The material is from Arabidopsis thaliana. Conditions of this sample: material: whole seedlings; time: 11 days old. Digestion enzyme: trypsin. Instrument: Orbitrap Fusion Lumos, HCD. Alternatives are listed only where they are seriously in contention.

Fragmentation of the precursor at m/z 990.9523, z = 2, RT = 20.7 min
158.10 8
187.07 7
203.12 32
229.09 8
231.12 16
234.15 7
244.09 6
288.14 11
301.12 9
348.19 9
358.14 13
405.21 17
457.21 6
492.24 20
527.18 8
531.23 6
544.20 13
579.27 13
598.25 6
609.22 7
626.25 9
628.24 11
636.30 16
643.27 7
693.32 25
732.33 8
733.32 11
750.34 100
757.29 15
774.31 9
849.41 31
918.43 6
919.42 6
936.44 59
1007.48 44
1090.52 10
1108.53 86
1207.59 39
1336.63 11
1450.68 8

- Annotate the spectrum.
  {"y2": 234.15, "y3": 348.19, "y4": 405.21, "y5": 492.24, "y6": 579.27, "y7": 636.30, "y8": 693.32, "y9": 750.34, "y10": 849.41, "y11": 936.44, "y12": 1007.48, "y13": 1108.53, "y14": 1207.59, "y15": 1336.63, "y16": 1450.68, "b2": 231.12, "b3": 288.14, "b7": 774.31, "y9-H2O": 732.33, "y9-NH3": 733.32, "y11-H2O": 918.43, "y11-NH3": 919.42, "y13-H2O": 1090.52, "b6-NH3": 628.24, "b7-NH3": 757.29, "a2": 203.12, "int GE": 187.07, "int NN": 229.09, "int EN": 244.09, "int GEN": 301.12, "int ENN": 358.14, "int NNEV": 457.21}

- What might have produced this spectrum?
  MVGENNEVTASVGGGSSGNSK
Probability: 99%

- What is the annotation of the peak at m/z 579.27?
  Identity of m/z 579.27: y6 - the last 6 residues (SSGNSK), charge 1+.

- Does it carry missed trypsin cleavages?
  The peptide contains none.

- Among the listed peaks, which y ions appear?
  y2, y3, y4, y5, y6, y7, y8, y9, y10, y11, y12, y13, y14, y15 and y16.

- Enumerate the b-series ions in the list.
  b2, b3 and b7.